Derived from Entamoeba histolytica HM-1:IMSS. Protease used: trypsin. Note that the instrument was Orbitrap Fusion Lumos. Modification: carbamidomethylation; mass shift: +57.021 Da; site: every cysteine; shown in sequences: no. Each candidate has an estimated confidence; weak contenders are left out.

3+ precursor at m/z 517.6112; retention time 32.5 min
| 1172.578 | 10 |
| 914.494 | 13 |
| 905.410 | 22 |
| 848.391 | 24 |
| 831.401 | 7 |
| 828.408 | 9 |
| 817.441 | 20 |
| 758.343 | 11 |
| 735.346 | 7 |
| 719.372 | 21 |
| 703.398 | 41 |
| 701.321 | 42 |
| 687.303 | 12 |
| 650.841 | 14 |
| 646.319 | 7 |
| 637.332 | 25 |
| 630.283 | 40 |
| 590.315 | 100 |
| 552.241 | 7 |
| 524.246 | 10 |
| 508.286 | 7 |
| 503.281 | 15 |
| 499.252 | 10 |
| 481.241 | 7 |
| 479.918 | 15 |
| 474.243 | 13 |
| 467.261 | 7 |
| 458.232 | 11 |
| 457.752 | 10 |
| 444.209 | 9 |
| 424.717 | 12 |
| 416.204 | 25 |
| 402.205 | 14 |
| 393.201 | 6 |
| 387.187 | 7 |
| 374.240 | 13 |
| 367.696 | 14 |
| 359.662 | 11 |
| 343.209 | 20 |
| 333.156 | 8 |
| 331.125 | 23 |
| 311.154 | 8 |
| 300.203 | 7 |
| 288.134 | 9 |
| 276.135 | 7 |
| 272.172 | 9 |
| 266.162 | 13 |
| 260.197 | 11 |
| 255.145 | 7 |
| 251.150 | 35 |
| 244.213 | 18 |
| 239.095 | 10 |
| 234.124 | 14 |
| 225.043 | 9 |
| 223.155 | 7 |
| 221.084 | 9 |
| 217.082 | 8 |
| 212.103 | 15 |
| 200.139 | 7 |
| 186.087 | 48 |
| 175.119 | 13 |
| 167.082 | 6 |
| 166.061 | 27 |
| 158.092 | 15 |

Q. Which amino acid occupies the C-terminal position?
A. That is lysine (K).

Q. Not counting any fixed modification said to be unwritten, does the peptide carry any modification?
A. No, none to report.

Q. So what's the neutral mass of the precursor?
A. M = (m/z − 1.00728) × 3 = 1549.812 Da.

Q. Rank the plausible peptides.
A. IHKEEPNLSENIK (confidence 99%)

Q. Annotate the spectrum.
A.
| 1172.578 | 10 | y10
| 914.494 | 13 | y8
| 905.410 | 22 | unassigned
| 848.391 | 24 | unassigned
| 831.401 | 7 | b7-NH3
| 828.408 | 9 | unassigned
| 817.441 | 20 | y7
| 758.343 | 11 | unassigned
| 735.346 | 7 | unassigned
| 719.372 | 21 | y12(2+)
| 703.398 | 41 | y6
| 701.321 | 42 | unassigned
| 687.303 | 12 | unassigned
| 650.841 | 14 | y11(2+)
| 646.319 | 7 | b11(2+)
| 637.332 | 25 | b5
| 630.283 | 40 | unassigned
| 590.315 | 100 | y5
| 552.241 | 7 | unassigned
| 524.246 | 10 | internal HKEE
| 508.286 | 7 | b4
| 503.281 | 15 | y4
| 499.252 | 10 | unassigned
| 481.241 | 7 | unassigned
| 479.918 | 15 | y12(3+)
| 474.243 | 13 | unassigned
| 467.261 | 7 | unassigned
| 458.232 | 11 | unassigned
| 457.752 | 10 | y8(2+)
| 444.209 | 9 | internal NLSE
| 424.717 | 12 | b7(2+)
| 416.204 | 25 | b7-NH3(2+)
| 402.205 | 14 | unassigned
| 393.201 | 6 | unassigned
| 387.187 | 7 | internal KEE
| 374.240 | 13 | y3
| 367.696 | 14 | b6(2+)
| 359.662 | 11 | unassigned
| 343.209 | 20 | unassigned
| 333.156 | 8 | unassigned
| 331.125 | 23 | internal SEN
| 311.154 | 8 | unassigned
| 300.203 | 7 | unassigned
| 288.134 | 9 | unassigned
| 276.135 | 7 | unassigned
| 272.172 | 9 | unassigned
| 266.162 | 13 | internal HK
| 260.197 | 11 | y2
| 255.145 | 7 | unassigned
| 251.150 | 35 | b2
| 244.213 | 18 | unassigned
| 239.095 | 10 | unassigned
| 234.124 | 14 | unassigned
| 225.043 | 9 | unassigned
| 223.155 | 7 | a2
| 221.084 | 9 | unassigned
| 217.082 | 8 | internal SE
| 212.103 | 15 | internal PN
| 200.139 | 7 | unassigned
| 186.087 | 48 | unassigned
| 175.119 | 13 | unassigned
| 167.082 | 6 | unassigned
| 166.061 | 27 | unassigned
| 158.092 | 15 | unassigned